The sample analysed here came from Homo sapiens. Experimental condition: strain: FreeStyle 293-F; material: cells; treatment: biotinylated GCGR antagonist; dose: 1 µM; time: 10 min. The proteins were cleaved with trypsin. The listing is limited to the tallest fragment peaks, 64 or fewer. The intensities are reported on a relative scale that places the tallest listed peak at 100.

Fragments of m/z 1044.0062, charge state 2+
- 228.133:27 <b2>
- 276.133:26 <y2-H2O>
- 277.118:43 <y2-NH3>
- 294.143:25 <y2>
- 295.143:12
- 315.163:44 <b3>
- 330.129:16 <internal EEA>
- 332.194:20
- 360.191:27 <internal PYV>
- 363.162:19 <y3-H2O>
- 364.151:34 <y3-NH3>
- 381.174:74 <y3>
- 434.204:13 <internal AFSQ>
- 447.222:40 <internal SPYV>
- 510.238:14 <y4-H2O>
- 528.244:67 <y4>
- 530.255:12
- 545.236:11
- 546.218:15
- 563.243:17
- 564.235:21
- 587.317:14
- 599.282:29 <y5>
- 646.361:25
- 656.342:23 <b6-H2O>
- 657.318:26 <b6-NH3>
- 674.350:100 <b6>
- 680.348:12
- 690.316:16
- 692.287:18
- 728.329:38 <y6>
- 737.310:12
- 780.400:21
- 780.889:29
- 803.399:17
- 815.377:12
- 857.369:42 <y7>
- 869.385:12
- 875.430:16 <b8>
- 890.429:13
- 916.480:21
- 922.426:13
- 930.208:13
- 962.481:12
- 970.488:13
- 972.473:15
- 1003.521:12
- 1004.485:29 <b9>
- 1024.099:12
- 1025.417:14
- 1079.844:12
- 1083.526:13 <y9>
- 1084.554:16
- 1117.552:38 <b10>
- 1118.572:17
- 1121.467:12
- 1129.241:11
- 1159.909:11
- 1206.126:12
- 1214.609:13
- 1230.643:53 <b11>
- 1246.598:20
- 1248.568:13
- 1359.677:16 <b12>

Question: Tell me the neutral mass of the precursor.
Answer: 2085.998 Da, from (m/z − 1.00728) × 2.

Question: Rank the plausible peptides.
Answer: NLSPYVSNELLEEAFSQF
Assignment confidence: 99%
Runners-up: none